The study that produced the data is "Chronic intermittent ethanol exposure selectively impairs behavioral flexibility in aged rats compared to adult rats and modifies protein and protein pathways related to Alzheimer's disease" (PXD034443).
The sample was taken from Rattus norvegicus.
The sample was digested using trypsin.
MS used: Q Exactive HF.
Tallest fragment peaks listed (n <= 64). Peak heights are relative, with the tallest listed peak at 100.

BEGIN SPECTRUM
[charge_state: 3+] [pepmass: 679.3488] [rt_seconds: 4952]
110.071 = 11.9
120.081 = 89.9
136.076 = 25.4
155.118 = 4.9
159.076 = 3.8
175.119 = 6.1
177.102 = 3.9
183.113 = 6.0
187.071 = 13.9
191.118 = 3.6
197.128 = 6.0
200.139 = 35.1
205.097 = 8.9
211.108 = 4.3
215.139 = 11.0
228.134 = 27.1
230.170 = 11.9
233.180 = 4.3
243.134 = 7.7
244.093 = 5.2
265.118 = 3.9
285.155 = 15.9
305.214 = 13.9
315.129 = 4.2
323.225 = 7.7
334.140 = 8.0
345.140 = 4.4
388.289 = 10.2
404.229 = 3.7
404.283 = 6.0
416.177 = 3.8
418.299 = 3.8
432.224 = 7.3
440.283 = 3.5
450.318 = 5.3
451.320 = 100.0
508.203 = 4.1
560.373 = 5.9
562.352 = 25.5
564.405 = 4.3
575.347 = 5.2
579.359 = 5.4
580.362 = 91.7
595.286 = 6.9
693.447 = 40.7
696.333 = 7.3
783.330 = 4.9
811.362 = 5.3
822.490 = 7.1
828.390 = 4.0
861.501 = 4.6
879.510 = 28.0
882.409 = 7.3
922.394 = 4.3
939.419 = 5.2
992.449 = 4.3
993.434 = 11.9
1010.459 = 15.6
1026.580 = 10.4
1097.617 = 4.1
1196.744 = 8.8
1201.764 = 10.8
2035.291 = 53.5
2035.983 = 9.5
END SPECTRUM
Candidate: NLGFYTDQAFGELEK[TMTpro] (0.99)
Chemical formula: C87[13C]7H139N19[15N]2O29
Calculated mass: 2035.0223 Da
Mass error: +1.1 ppm
Bonds covered: 13 of 14
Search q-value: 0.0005
Protein: HECT and RLD domain containing E3 ubiquitin protein ligase family member 1 (Herc1, A0A0G2JTT6)
Location: 951-965
Species: Rattus norvegicus
Neutral mass: 2035.025 Da
Stretches of unproven order: N1-L2
Ions assigned: imm F = 120.081, imm Y = 136.076, int GE-CO = 159.076, int GF-CO = 177.102, int GE = 187.071, a2 = 200.139, int GF = 205.097, b2-NH3 = 211.108, int EL-CO = 215.139, b2 = 228.134, int EL = 243.134, int DQ = 244.093, int YT = 265.118, b3 = 285.155, intact tag = 305.214, int DQA = 315.129, int FGE = 334.140, int TDQ = 345.140, a4 = 404.229, int TDQA = 416.177, b4 = 432.224, y1 = 451.320, int YTDQ = 508.203, y2-H2O = 562.352, y2 = 580.362, b5 = 595.286, y3 = 693.447, b6 = 696.333, b7 = 811.362, y4 = 822.490, y5-H2O = 861.501, y5 = 879.510, b8-NH3 = 922.394, b8 = 939.419, b9-H2O = 992.449, b9-NH3 = 993.434, b9 = 1010.459, y6 = 1026.580, y7 = 1097.617